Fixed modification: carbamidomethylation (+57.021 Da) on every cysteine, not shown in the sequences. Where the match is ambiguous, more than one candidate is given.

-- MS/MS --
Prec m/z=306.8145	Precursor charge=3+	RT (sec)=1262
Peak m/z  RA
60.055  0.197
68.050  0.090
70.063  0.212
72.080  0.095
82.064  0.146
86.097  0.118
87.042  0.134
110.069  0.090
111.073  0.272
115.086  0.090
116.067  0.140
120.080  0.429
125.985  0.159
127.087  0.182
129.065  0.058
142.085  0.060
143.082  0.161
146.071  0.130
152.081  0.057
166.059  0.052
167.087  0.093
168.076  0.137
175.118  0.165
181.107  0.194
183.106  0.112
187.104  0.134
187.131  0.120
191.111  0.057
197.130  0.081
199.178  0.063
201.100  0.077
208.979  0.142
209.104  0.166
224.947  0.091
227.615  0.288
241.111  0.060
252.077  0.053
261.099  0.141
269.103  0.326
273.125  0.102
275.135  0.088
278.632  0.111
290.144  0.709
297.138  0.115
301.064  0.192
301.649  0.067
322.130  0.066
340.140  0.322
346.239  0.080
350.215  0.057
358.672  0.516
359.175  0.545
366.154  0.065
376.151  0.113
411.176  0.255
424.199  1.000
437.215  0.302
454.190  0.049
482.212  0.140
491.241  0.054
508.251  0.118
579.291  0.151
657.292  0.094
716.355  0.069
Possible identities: {"AMHAAFDR": "99%"}
Modified residues: none | Share of listed intensity explained: 46% | Bond coverage: 7 of 7 | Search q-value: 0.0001 | Protein: Ribulose bisphosphate carboxylase (rbcL, I3R375) | Position in protein: 285-292 | Precursor neutral mass: 917.422 Da
Interpreted peaks: y1 +R (175.118) | y2 +D (290.144) | y3 +F (437.215) | y4 +A (508.251) | y5 +A (579.291) | y6 +H (716.355) | y6 2+ (358.672) | y7 2+ +M (424.199) | b3 +AMH (340.140) | b4 +A (411.176) | b5 +A (482.212) | b3-H2O (322.130) | AA-CO internal (115.086) | AA internal (143.082) | HA-CO internal (181.107) | HA internal (209.104) | Imm-H (110.069) | Imm-F (120.080)

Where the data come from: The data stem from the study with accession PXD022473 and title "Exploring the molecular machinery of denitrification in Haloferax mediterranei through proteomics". The biological material was derived from Haloferax mediterranei ATCC 33500. The sample: strain: R-4 (ATCC 33500); material: membrane fraction (detergent micelles); genotype: wild type; treatment: anaerobic with 50 mM nitrate (denitrifying); time: 6 days anaerobic incubation; medium: 20% salt water with 0.5% yeast extract; extract: Triton X-100 solubilised membrane proteins; method: reversed-phase peptide LC, positive ESI QTOF, Auto MS/MS. Digestion protease: trypsin. MS/MS fragmentation: CID.